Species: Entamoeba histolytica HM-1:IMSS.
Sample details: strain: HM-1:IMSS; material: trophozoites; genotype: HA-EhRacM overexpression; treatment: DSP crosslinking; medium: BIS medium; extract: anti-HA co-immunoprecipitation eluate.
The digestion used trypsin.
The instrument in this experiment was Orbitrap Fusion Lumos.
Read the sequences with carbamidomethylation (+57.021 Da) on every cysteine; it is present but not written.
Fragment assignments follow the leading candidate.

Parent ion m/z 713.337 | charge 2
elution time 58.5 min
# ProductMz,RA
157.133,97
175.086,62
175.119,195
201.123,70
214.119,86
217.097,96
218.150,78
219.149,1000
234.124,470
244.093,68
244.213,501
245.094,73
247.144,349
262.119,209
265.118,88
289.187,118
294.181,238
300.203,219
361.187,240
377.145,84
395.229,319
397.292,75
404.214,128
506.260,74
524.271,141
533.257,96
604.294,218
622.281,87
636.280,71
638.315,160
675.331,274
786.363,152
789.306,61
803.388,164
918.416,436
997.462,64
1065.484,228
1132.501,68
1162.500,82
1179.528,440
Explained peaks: {"218.150": "y2", "289.187": "y3", "404.214": "y4", "533.257": "y5", "604.294": "y6", "675.331": "y7", "803.388": "y8", "918.416": "y9", "1065.484": "y10", "1179.528": "y11", "247.144": "b2", "361.187": "b3", "201.123": "y2-NH3", "786.363": "y8-NH3", "1162.500": "y11-NH3", "219.149": "a2", "214.119": "int(VN)", "234.124": "int(NF-CO)", "244.093": "int(DQ)", "262.119": "int(NF)", "377.145": "int(NFD)"}
Rank 1: FVNFDQAAEDAAK
Estimated confidence: near certain, 99%
Formula: C63H92N16O22 | Monoisotopic mass: 1424.6572 Da | Matched intensity: 65% | Backbone bonds with an ion: 10 of 12 | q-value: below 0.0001 | Protein's organism: Entamoeba histolytica